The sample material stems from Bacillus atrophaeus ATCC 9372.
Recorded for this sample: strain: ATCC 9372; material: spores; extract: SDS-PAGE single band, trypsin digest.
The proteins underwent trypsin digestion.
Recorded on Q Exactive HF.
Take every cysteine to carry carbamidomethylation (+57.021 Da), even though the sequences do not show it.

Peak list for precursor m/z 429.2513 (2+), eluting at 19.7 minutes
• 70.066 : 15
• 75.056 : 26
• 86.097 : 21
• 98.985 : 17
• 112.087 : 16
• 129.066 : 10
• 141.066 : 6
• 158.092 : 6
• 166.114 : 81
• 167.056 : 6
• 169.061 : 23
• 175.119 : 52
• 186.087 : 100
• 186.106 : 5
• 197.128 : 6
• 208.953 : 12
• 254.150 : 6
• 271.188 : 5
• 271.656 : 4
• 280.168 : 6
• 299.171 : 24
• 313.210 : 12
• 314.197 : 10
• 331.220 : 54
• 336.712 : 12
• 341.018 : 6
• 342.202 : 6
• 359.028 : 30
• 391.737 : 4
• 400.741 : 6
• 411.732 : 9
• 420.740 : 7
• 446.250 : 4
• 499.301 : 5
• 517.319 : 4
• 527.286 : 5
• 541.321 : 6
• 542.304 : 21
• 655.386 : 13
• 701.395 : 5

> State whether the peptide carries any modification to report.
No modification to report.

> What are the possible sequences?
GQILDRR [99%]

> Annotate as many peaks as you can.
imm. L/I at 86.097, imm. R-NH3 at 112.087, a2 at 158.092, b2-NH3 at 169.061, y1 at 175.119, b2 at 186.087, y4-NH3++ at 271.656, y4++ at 280.168, b3 at 299.171, y2-H2O at 313.210, y2-NH3 at 314.197, y2 at 331.220, y5++ at 336.712, internal ILD at 342.202, y6-H2O++ at 391.737, y6++ at 400.741, precursor-NH3++ at 420.740, y3 at 446.250, b5 at 527.286, y4-H2O at 541.321, y4-NH3 at 542.304, y5-NH3 at 655.386